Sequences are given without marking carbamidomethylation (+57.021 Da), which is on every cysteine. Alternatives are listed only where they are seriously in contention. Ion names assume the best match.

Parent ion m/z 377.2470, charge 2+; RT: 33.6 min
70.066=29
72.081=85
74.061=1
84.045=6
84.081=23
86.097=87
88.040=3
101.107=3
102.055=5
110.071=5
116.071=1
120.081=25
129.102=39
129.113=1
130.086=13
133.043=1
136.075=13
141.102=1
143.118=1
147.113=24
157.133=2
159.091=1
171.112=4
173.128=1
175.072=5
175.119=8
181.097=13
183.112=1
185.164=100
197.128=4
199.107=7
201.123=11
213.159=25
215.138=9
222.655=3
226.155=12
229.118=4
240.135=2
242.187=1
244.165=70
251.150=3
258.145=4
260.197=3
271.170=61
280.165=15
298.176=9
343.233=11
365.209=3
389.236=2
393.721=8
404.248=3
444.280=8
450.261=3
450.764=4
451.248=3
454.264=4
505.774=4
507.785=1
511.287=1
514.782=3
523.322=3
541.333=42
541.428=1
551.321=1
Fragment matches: 147.113: y1, 244.165: y2, 343.233: y3, 444.280: y4, 541.333: y5, 271.170: y5++, 213.159: b2, 129.102: y1-H2O, 130.086: y1-NH3, 226.155: y2-H2O, 523.322: y5-H2O, 185.164: a2, 171.112: internal-PT-CO, 173.128: internal-TV-CO, 181.097: internal-PT-H2O, 183.112: internal-TV-H2O, 197.128: internal-VP, 199.107: internal-PT, 201.123: internal-TV, 280.165: internal-PTV-H2O, 298.176: internal-PTV, 70.066: imm P, 72.081: imm V, 74.061: imm T, 84.081: imm K-NH3, 86.097: imm L/I, 101.107: imm K
Potential peptides:
- VLPTVPK	good
Mods: none
Elemental formula: C36H64N8O9
Calculated monoisotopic mass: 752.4796 Da
Error: -0.2 ppm
Explained intensity: 82%
Backbone bonds with an ion: 5 of 6
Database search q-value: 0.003
Measured neutral mass: 752.479 Da
Residues the ladder does not order: V1-L2

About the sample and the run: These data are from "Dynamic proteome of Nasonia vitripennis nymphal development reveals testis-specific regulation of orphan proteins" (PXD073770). The sample under study is from Nasonia vitripennis. Protein digestion was performed with trypsin. The mass spectrometer was Q Exactive HF.